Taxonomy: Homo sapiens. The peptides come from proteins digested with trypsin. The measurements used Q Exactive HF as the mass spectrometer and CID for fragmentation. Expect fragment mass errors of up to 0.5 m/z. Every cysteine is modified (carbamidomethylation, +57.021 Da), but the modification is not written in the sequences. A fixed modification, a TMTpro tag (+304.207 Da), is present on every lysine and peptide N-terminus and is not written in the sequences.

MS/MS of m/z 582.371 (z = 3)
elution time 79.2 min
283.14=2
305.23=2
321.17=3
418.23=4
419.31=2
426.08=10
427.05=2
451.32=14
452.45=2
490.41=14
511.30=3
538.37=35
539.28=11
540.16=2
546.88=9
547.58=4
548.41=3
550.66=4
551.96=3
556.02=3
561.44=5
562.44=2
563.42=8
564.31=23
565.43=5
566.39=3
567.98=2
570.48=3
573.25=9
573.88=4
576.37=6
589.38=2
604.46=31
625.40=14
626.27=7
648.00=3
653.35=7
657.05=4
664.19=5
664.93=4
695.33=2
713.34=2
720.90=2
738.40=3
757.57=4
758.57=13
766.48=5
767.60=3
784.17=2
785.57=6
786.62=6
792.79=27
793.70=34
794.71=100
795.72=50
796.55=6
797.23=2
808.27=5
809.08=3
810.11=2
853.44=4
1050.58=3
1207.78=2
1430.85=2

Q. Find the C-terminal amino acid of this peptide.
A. Lysine, K.

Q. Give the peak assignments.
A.
m/z 451.32: y1
m/z 538.37: y2
m/z 653.35: y3
m/z 766.48: y4
m/z 418.23: b1
m/z 426.08: b2++
m/z 490.41: b3++
m/z 546.88: b4++
m/z 1207.78: b5
m/z 604.46: b5++
m/z 648.00: b6++
m/z 452.45: y1 M+1
m/z 539.28: y2 M+1
m/z 767.60: y4 M+1

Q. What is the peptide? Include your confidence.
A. LKEIDSK (99%)

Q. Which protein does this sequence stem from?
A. Delta(14)-sterol reductase LBR (LBR, Q14739), residues 177 to 183.

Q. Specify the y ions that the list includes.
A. y1, y2, y3 and y4.

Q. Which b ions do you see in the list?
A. b1, b2, b3, b4, b5 and b6.